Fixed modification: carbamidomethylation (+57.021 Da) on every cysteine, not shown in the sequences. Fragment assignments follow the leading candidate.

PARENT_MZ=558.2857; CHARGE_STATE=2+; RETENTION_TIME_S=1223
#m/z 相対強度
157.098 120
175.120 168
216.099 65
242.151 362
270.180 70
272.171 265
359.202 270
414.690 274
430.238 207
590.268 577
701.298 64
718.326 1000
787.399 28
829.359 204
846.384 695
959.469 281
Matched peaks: 175.120 -> y1, 272.171 -> y2, 359.202 -> y3, 430.238 -> y4, 590.268 -> y5, 718.326 -> y6, 846.384 -> y7, 959.469 -> y8, 157.098 -> b2, 270.180 -> b3, 701.298 -> y6-NH3, 829.359 -> y7-NH3, 414.690 -> y7-H2O++
Ranked matches: {"GVLQQCASPR": "99%"}
PTMs: only the fixed ones
Precursor mass error: +1.4 ppm
Intensity explained: 90%
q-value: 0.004
Measured neutral mass: 1114.557 Da
Order taken from the database: G1-V2

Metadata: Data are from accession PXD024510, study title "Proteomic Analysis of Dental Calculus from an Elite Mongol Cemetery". Conditions of this sample: organism: Homo sapiens; material: dental calculus (archaeological); extract: SP3 protein extraction, trypsin digest. Proteins were proteolysed with trypsin. Tandem mass spectra were obtained on Q Exactive.